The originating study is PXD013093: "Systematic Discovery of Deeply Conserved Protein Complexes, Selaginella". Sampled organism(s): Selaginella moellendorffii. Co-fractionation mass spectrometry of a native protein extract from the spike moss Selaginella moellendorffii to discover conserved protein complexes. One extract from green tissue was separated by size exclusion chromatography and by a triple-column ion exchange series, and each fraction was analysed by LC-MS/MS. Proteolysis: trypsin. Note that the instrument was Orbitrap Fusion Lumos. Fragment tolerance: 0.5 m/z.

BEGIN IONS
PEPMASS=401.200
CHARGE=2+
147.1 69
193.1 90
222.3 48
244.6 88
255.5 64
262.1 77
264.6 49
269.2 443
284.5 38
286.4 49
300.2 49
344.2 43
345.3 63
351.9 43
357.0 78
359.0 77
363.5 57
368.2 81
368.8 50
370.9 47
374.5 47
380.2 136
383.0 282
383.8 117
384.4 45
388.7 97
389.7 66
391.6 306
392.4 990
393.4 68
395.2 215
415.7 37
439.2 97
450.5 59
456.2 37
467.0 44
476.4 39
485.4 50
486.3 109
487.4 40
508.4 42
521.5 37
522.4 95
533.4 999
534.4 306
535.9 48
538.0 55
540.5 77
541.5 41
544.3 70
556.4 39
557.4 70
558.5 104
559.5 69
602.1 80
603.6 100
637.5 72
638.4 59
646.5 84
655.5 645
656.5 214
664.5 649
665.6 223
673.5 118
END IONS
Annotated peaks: 262.1: y2 | 476.4: y4 | 533.4: y5 | 664.5: y6 | 269.2: b2 | 439.2: b4 | 540.5: b5 | 655.5: b6 | 646.5: y6-H2O | 522.4: b5-H2O | 392.4: parent-H2O^2 | 534.4: y5 isotope | 656.5: b6 isotope | 665.6: y6 isotope
ID: HMGLTDK
Confidence: 99%
Modified residues: none
Monoisotopic mass: 800.3851 Da
Intensity explained: 56%
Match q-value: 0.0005
Measured neutral mass: 800.385 Da
Order not shown by the fragments: none